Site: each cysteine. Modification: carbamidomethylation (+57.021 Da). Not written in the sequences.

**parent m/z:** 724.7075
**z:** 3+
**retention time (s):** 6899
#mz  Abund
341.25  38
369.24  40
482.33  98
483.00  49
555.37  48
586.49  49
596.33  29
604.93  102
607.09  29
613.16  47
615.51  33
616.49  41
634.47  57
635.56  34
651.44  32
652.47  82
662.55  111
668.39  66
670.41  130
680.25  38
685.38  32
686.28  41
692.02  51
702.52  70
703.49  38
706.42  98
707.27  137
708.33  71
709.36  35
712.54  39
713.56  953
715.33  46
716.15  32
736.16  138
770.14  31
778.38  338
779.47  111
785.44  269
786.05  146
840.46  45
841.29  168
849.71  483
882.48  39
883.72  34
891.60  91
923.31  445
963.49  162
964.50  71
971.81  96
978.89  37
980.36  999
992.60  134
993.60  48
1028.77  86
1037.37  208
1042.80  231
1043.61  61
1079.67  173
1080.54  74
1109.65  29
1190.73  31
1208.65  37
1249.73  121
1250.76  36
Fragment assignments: {"555.37": "y9 2+", "616.49": "y5", "662.55": "y11 2+", "685.38": "b6-NH3", "702.52": "b6", "703.49": "b6 isotope", "736.16": "y12 2+", "785.44": "y13 2+", "849.71": "y14 2+", "882.48": "y7", "923.31": "y15 2+", "980.36": "y16 2+", "1037.37": "y17 2+", "1109.65": "y9"}
Assignment: VNNFQVFVDNIEHLENLK
Estimated probability: 98%
Runners-up: none close
Theoretical neutral mass: 2171.1011 Da
Species: Saccharomyces cerevisiae
Observed mass: 2171.101 Da
Residues the ladder does not order: V8-D9, N10-I11, E12-H13, L14-K18

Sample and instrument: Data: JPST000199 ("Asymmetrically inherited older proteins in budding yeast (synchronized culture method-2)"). Organism of origin: Saccharomyces cerevisiae. The sample: run type: fraction series; material: mother cells; time: one synchronized cell cycle from virgin G1 cells; fraction: 5. The proteins had been digested by trypsin. MS/MS acquired on LTQ Orbitrap. Fragment tolerance: 0.5 m/z.